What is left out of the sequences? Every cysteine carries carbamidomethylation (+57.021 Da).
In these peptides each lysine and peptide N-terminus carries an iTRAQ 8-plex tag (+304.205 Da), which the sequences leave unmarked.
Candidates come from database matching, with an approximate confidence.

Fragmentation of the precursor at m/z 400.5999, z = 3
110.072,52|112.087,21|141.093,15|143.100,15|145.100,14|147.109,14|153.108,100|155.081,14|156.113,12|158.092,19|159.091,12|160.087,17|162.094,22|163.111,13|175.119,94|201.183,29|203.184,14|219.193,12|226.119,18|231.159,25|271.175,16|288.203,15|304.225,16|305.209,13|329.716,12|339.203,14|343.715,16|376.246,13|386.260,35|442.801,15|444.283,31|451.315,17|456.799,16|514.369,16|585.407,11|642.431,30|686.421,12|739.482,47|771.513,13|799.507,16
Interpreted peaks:
175.119: y_1
739.482: y_7
642.431: y_6
231.159: b_1^2
112.087: imm R-17
158.092: y_1-17
226.119: internal PGA
343.715: b_4^2
799.507: b_5
271.175: y_2-17
456.799: b_6^2
514.369: y_4
288.203: y_2
339.203: internal PGAL
771.513: a_5
686.421: b_4
585.407: y_5
Hits:
* RPGALLLR, probability 0.99
Mods: only the fixed ones; Formula: C47[13C]7H98N17[15N]O12; Theoretical neutral mass: 1198.7817 Da; Error: -3.2 ppm; Matched intensity: 44%; Bonds covered: 7 of 7; From protein: Tapasin (TAPBP, O15533); Residues: 41-48

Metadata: Organism: Homo sapiens. Experimental condition: material: uterosacral ligament connective tissue. Protease for the digest: trypsin. Instrument: Q Exactive.